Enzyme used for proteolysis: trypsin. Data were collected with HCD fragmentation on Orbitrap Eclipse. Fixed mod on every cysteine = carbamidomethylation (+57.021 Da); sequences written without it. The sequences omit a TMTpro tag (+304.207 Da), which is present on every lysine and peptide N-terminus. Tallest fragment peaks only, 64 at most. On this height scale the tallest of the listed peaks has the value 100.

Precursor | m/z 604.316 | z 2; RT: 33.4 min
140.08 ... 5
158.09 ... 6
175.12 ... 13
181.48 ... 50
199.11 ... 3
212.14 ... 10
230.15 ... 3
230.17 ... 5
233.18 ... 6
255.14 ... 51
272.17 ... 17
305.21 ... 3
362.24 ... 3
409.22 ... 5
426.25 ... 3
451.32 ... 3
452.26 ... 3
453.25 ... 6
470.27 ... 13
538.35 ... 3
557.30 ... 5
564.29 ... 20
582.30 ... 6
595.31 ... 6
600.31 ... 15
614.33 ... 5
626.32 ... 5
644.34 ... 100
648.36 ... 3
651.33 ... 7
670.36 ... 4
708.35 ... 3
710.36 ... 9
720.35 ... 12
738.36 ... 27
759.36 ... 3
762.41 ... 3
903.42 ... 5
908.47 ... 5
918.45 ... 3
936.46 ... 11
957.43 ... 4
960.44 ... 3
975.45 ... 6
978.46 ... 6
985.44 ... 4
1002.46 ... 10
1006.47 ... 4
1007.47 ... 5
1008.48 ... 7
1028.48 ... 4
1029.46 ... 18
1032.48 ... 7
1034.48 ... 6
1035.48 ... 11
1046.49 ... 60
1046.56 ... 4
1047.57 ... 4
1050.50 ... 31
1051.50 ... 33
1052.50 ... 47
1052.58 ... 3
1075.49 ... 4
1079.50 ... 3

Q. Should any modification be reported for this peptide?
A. No, nothing to report.

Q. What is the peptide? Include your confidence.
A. GSDSSPTPR
Confidence in the match: 99%

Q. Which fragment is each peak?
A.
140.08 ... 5 unknown
158.09 ... 6 y1-NH3
175.12 ... 13 y1
181.48 ... 50 unknown
199.11 ... 3 internal PT
212.14 ... 10 unknown
230.15 ... 3 unknown
230.17 ... 5 unknown
233.18 ... 6 unknown
255.14 ... 51 y2-NH3
272.17 ... 17 y2
305.21 ... 3 intact tag
362.24 ... 3 b1
409.22 ... 5 unknown
426.25 ... 3 unknown
451.32 ... 3 unknown
452.26 ... 3 y4-H2O
453.25 ... 6 y4-NH3
470.27 ... 13 y4
538.35 ... 3 unknown
557.30 ... 5 y5
564.29 ... 20 b3
582.30 ... 6 unknown
595.31 ... 6 precursor-H2O^2+
600.31 ... 15 unknown
614.33 ... 5 unknown
626.32 ... 5 y6-H2O
644.34 ... 100 y6
648.36 ... 3 unknown
651.33 ... 7 b4
670.36 ... 4 unknown
708.35 ... 3 unknown
710.36 ... 9 a5
720.35 ... 12 b5-H2O
738.36 ... 27 b5
759.36 ... 3 y7
762.41 ... 3 unknown
903.42 ... 5 unknown
908.47 ... 5 a7
918.45 ... 3 b7-H2O
936.46 ... 11 b7
957.43 ... 4 unknown
960.44 ... 3 unknown
975.45 ... 6 unknown
978.46 ... 6 unknown
985.44 ... 4 unknown
1002.46 ... 10 unknown
1006.47 ... 4 unknown
1007.47 ... 5 unknown
1008.48 ... 7 unknown
1028.48 ... 4 unknown
1029.46 ... 18 unknown
1032.48 ... 7 unknown
1034.48 ... 6 unknown
1035.48 ... 11 unknown
1046.49 ... 60 unknown
1046.56 ... 4 unknown
1047.57 ... 4 unknown
1050.50 ... 31 unknown
1051.50 ... 33 unknown
1052.50 ... 47 unknown
1052.58 ... 3 unknown
1075.49 ... 4 unknown
1079.50 ... 3 unknown

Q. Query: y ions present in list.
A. y1, y2, y4, y5, y6 and y7.

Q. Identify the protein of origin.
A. Syntaphilin (SNPH, O15079, Homo sapiens), residues 45 to 53; the same sequence is also encoded elsewhere (other genes: 1).

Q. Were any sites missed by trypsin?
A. Zero.

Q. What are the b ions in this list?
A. b1, b3, b4, b5 and b7.